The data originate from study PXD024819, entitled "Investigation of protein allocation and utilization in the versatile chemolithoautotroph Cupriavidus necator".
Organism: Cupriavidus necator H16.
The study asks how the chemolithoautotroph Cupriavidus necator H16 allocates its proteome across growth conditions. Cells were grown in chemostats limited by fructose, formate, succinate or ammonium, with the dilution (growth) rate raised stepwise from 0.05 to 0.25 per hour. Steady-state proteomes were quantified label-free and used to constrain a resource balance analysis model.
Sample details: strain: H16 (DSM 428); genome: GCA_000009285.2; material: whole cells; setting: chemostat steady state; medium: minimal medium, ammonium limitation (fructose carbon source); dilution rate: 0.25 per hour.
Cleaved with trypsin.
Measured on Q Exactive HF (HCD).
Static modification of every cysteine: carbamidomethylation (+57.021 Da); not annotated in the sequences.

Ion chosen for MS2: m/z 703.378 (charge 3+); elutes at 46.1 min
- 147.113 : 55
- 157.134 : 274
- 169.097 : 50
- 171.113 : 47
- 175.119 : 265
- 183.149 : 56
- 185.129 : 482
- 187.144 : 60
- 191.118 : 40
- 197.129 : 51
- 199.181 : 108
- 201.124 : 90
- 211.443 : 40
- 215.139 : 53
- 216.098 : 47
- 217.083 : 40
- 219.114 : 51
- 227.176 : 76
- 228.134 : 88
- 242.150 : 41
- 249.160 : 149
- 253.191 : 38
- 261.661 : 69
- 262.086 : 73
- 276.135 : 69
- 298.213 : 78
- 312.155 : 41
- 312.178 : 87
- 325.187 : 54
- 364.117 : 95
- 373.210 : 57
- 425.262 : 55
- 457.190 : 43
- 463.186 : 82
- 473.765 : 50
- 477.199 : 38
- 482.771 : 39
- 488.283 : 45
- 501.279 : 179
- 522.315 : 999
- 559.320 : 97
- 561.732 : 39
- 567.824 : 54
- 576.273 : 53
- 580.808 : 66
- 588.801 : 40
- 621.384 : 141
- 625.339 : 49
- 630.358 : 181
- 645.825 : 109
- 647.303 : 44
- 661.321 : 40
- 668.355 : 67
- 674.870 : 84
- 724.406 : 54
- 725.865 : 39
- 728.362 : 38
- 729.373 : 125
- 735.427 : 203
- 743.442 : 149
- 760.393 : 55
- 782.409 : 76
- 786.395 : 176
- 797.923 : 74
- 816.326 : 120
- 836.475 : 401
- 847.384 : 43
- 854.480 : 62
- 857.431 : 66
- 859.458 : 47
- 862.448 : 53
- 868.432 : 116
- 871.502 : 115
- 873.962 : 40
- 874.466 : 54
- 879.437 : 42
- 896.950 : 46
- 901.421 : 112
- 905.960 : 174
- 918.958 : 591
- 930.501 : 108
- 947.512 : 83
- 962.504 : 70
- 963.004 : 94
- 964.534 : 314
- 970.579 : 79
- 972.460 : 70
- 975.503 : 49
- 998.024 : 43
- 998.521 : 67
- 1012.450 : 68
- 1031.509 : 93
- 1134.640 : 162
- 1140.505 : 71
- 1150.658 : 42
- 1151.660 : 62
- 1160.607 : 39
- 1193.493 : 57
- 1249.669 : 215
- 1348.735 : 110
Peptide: IALSEM[+15.9949]VVDGIQTNVPLHR
Conf.: confident
Lower-ranked matches: none
Mods: oxidation on M6 | Molecular formula: C91H154N26O29S | Theoretical neutral mass: 2107.1096 Da | Intensity explained: 56% | Bond coverage: 18 of 18 | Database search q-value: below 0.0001 | Protein: Biotin carboxylase (accC2, Q0K6X4) | Taxon: Cupriavidus necator | Neutral mass: 2107.112 Da
Annotated peaks: y(1) at 175.119; y(2) at 312.178; y(3) at 425.262; y(4) at 522.315; y(4)^2 at 261.661; y(5) at 621.384; y(6) at 735.427; y(7) at 836.475; y(8) at 964.534; y(8)^2 at 482.771; y(10) at 1134.640; y(10)^2 at 567.824; y(11) at 1249.669; y(11)^2 at 625.339; y(12) at 1348.735; y(12)^2 at 674.870; y(13)^2 at 724.406; y(14)^2 at 797.923; y(15)^2 at 862.448; y(16)^2 at 905.960; y(17)^2 at 962.504; y(18)^2 at 998.024; b(2) at 185.129; b(3) at 298.213; b(6) at 661.321; b(7) at 760.393; b(8) at 859.458; b(10) at 1031.509; y(8)-17 at 947.512; y(8)-18^2 at 473.765; y(16)-64^2 at 873.962; y(16)-18^2 at 896.950; y(17)-64^2 at 930.501; a(2) at 157.134; internal GI at 171.113; internal VP at 197.129; internal LS at 201.124; internal TN at 216.098; internal SE at 217.083; internal IQ at 242.150; internal SEM[+15.9949] at 364.117; internal SEM[+15.9949]V at 463.186; internal LSEM[+15.9949] at 477.199; y(16)-64^2+i at 874.466; y(17)^2+i at 963.004; y(18)^2+i at 998.521